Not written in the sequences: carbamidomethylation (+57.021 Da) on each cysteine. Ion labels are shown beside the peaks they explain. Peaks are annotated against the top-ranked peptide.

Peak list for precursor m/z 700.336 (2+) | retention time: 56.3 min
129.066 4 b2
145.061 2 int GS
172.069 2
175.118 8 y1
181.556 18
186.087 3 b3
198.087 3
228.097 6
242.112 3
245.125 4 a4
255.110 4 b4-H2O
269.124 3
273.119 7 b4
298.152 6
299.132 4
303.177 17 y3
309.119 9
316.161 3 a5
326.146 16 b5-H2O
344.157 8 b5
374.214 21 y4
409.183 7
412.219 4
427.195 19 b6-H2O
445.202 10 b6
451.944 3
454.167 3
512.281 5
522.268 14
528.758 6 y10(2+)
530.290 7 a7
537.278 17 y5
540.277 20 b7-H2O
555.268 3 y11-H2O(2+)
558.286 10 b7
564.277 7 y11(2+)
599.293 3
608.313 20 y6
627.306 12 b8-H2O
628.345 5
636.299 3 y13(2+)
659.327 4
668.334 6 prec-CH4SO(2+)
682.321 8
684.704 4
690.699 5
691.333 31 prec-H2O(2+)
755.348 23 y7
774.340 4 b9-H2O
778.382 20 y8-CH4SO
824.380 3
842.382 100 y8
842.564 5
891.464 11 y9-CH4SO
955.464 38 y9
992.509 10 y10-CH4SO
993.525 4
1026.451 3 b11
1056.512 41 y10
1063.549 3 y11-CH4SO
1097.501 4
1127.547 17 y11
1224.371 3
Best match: GAGSATLSM[+15.9949]AYAGAR, probability 0.99
Molecular formula: C57H94N18O21S; Backbone bonds with an ion: 12 of 14; Protein match: Malate dehydrogenase, mitochondrial (Mdh2, P08249); Protein's organism: Mus musculus; Cleavage: one end was not made by the enzyme

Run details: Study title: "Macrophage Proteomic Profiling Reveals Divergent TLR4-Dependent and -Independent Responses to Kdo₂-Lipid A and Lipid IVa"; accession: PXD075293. Taxonomy: Mus musculus. Recorded for this sample: strain: immortalized bone-marrow-derived macrophages (iBMDM); material: cells; genotype: AOAH knockout; treatment: Pam3CSK4 priming then transfected Kdo2-lipid A (double stimulation); time: 6 h priming then 24 h transfection. Cleavage enzyme: trypsin. Fragmentation by HCD; spectra measured on LTQ Orbitrap Elite.